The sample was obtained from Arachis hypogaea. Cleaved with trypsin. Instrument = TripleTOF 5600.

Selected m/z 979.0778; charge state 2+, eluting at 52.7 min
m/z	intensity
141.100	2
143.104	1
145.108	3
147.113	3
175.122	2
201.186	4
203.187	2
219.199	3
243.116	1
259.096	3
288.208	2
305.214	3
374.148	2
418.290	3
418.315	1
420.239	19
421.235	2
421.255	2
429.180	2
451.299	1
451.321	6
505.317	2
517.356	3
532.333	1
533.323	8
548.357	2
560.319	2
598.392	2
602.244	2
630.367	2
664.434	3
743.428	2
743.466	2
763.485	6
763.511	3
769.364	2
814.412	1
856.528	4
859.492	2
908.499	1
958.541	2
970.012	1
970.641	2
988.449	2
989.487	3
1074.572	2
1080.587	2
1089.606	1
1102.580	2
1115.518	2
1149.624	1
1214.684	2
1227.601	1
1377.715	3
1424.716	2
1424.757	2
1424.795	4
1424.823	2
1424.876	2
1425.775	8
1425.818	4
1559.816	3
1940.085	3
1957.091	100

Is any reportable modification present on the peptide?
Yes (an iTRAQ 8-plex tag on the N-terminus).

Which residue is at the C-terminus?
Residue: arginine (R).

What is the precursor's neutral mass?
Subtract 1.00728 from the m/z and multiply the result by 2: 1956.141 Da.

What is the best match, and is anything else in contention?
  [iTRAQ8plex]-DLPLLINQWANVTR [secure]

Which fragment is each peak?
175.122 [y1], 305.214 [tag ion], 420.239 [b1], 533.323 [b2], 560.319 [y5], 630.367 [b3], 743.466 [b4], 856.528 [b5], 1214.684 [y10], 1424.795 [y12]

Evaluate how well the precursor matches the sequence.
Referenced to the computed m/z of 979.0623, the error is +15.9 ppm.